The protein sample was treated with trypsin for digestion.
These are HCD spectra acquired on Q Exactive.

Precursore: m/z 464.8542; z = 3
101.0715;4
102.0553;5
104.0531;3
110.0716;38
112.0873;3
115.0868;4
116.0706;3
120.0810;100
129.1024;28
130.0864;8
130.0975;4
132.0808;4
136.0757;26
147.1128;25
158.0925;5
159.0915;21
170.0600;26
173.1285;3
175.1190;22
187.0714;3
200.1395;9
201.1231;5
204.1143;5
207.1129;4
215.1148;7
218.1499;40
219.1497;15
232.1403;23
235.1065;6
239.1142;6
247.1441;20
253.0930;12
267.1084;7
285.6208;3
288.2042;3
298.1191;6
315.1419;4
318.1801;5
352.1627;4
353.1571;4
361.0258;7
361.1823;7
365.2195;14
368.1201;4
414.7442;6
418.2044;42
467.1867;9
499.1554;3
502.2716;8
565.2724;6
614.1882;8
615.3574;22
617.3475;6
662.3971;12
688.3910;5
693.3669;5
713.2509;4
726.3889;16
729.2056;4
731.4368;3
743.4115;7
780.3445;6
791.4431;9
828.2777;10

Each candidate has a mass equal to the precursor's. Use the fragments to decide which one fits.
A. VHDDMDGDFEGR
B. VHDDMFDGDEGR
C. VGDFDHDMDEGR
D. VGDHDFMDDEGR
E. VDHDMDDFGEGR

E, VDHDMDDFGEGR. The number of matched b and y ions is 6 for A, 5 for B, 3 for C, 3 for D and 9 for E.

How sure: high
Peaks accounted for: imm. F = 120.0810; y4 = 418.2044; imm. H = 110.0716; y2 = 232.1403; y1 = 175.1190; b7 = 828.2777; b4 = 467.1867; y2-NH3 = 215.1148; y3 = 361.1823; y5 = 565.2724; y1-NH3 = 158.0925; imm. E = 102.0553; b3 = 352.1627; b6 = 713.2509; internal DHD = 368.1201; imm. M = 104.0531; imm. R-NH3 = 112.0873